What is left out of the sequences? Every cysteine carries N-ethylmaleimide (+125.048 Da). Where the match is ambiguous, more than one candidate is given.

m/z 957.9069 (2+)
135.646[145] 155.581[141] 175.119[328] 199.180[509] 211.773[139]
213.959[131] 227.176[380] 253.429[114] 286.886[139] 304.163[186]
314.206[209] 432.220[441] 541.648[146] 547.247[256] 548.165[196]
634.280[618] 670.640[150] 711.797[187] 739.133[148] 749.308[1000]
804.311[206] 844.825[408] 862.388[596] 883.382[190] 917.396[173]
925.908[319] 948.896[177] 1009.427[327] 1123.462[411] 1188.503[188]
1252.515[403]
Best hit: LLSDSM(+15.99)ENM(+15.99)LDSDQER
P(correct): 99%
Molecular formula: C74H123N21O34S2 | Bonds covered: 12 of 15 | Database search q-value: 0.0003 | Neutral mass: 1913.799 Da
Interpreted peaks: y1+ (175.119) | y2+ (304.163) | y3+ (432.220) | y4+ (547.247) | y5+ (634.280) | y6+ (749.308) | y7+ (862.388) | y8+ (1009.427) | y9+ (1123.462) | y10+ (1252.515) | y14++ (844.825) | b2+ (227.176) | b3+ (314.206) | a2+ (199.180) | precursor-CH4SO++ (925.908) | precursor-H2O++ (948.896)

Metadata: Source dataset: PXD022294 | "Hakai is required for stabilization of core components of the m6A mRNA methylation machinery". The sample is from Drosophila melanogaster. Sample details: strain: S2R+; material: cells; genotype: control knockdown (lacZ dsRNA). The proteins underwent trypsin digestion. The spectra come from Q Exactive Plus, and fragmentation was by HCD.